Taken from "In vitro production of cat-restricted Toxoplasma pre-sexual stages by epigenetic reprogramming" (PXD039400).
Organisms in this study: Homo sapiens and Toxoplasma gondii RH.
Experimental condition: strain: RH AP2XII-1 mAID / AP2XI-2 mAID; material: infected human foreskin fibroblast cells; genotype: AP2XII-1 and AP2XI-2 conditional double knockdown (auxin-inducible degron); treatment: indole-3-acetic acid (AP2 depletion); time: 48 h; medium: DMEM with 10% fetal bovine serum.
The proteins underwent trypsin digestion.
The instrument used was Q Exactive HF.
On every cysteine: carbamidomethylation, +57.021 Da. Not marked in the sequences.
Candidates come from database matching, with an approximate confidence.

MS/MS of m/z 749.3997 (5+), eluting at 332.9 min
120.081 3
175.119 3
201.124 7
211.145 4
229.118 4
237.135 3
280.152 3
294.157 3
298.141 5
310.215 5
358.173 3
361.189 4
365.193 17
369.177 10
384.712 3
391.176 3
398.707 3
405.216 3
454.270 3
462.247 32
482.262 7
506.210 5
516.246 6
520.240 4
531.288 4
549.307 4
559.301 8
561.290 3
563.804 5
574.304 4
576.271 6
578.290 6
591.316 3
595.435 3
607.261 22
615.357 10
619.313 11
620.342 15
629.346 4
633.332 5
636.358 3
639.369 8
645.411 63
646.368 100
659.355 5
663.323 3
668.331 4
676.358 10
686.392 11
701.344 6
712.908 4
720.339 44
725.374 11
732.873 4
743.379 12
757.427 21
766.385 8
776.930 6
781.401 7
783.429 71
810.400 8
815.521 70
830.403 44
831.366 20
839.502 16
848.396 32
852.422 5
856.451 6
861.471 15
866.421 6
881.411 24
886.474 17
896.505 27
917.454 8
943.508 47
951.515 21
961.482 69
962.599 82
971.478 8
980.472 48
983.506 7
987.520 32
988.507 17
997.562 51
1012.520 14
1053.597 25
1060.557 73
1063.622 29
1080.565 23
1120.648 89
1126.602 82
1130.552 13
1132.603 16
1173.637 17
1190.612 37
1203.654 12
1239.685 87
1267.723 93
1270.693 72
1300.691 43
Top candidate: VHGAPPPSAEEEENLRPLVPAEAILETLHPFVQR
Reliability: good
Mods: none | Elemental formula: C168H264N46O51 | Mass error: +3.8 ppm | Bond coverage: 14 of 33 | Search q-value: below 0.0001 | Observed mass: 3741.962 Da | Stretches of unproven order: V1-H2, P7-S8, A9-A21, E22-I24, P30-Q33
Fragment ions:
  175.119 y_1
  646.368 y_5
  783.429 y_6
  896.505 y_7
  997.562 y_8
  1126.602 y_9
  563.804 y_9++
  1239.685 y_10
  620.342 y_10++
  776.930 y_13++
  237.135 b_2
  294.157 b_3
  365.193 b_4
  462.247 b_5
  559.301 b_6
  280.152 b_6++
  743.379 b_8
  987.520 b_28+++
  629.346 y_5-NH3
  725.374 b_8-H2O
  398.707 b_9-H2O++
  298.141 internal-PAE
  310.215 internal-PLV
  369.177 internal-PAEA
  482.262 internal-PAEAI
  120.081 immonium F